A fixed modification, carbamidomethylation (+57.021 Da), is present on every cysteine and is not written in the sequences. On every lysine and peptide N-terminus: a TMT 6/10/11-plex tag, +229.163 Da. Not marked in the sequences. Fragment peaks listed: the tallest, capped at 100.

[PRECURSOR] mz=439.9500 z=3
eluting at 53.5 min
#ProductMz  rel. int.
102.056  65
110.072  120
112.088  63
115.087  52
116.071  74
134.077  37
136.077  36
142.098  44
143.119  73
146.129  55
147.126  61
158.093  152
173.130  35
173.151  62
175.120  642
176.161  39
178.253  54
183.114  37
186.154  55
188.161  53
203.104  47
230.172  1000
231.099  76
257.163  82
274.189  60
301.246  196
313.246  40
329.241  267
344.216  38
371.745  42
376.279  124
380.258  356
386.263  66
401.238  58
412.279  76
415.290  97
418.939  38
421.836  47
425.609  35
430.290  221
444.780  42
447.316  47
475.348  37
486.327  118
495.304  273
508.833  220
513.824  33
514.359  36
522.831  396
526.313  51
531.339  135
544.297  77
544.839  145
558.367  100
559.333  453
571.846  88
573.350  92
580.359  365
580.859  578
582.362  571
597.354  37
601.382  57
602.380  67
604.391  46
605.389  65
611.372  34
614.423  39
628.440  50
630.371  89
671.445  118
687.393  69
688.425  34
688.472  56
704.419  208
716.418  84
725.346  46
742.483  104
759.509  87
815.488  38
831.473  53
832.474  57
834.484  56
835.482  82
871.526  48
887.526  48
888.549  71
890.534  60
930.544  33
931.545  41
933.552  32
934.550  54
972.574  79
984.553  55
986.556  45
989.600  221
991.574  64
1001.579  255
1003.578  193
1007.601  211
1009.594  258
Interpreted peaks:
175.12 y_1
274.19 y_2
688.47 y_4
759.51 y_5
380.26 y_5++
888.55 y_6
444.78 y_6++
989.60 y_7
495.30 y_7++
329.24 b_1
430.29 b_2
559.33 b_3
630.37 b_4
687.39 b_5
522.83 b_6++
158.09 y_1-NH3
257.16 y_2-NH3
614.42 y_3-NH3
671.45 y_4-NH3
742.48 y_5-NH3
371.75 y_5-NH3++
871.53 y_6-NH3
972.57 y_7-NH3
412.28 b_2-H2O
513.82 b_6-H2O++
301.25 a_1
531.34 a_3
602.38 a_4
486.33 int AGK
514.36 int GKV
102.06 Imm-E
112.09 Imm-R-NH3
230.17 tag ion
Rank 1: VTEAGKVR
Assignment confidence: 0.99
Theoretical neutral mass: 1316.8182 Da
Precursor error: +7.6 ppm
Explained intensity: 48%
Cleavages seen: 7 of 7
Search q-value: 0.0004
Species: Desulfitobacterium hafniense
Order not fixed by the main ion series: none

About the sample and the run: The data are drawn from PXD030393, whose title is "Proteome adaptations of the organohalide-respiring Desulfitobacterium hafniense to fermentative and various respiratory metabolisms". Taxon: Desulfitobacterium hafniense DCB-2. Experimental condition: strain: DCB-2; material: cells; extract: OFF-Gel peptide fraction; fraction: 12. Enzyme: trypsin. Setup: Orbitrap Fusion Lumos, HCD.